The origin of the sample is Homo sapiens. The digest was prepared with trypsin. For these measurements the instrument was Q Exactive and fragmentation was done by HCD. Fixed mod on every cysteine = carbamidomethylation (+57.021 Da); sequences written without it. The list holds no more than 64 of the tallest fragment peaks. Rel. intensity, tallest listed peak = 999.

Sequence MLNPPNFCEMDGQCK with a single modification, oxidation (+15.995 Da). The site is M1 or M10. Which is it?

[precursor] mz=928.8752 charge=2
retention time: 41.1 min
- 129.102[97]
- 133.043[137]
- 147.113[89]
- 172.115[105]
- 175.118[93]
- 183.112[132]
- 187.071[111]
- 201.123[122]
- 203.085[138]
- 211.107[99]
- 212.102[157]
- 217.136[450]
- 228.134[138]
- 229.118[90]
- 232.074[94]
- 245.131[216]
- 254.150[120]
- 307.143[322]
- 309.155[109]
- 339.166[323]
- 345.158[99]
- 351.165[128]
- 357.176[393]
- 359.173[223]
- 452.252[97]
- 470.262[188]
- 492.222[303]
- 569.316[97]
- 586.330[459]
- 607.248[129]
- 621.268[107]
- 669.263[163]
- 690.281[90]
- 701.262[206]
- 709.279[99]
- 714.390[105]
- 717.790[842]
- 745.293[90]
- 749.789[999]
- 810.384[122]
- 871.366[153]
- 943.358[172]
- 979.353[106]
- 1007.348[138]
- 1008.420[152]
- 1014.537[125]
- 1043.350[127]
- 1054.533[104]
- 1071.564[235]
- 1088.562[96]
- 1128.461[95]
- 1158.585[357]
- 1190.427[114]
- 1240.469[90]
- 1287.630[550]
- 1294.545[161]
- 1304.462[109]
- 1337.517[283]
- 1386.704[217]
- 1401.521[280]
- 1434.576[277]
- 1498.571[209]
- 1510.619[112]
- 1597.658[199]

The evidence from b_3+ at 359.173, y_12++ at 749.789 and y_11+ at 1401.521 fits M10 and not M1. The modification lies on M10, hence MLNPPNFCEM(+15.99)DGQCK.

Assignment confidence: almost certain, 99%
Annotation: y_1-H2O+ (129.102), immonium C(cam) (133.043), y_1+ (147.113), a_2+ (217.136), b_2+ (245.131), y_2+ (307.143), int. NPP (309.155), b_3+ (359.173), y_4+ (492.222), y_5+ (607.248), y_11-CH4SO++ (669.263), y_6-CH4SO+ (690.281), y_11++ (701.262), y_12-CH4SO++ (717.790), int. PPNFCE (745.293), y_12++ (749.789), y_8-CH4SO+ (979.353), y_8+ (1043.350), y_9+ (1190.427), y_10-CH4SO+ (1240.469), y_10+ (1304.462), y_11-CH4SO+ (1337.517), y_11+ (1401.521), y_12-CH4SO+ (1434.576), y_12+ (1498.571)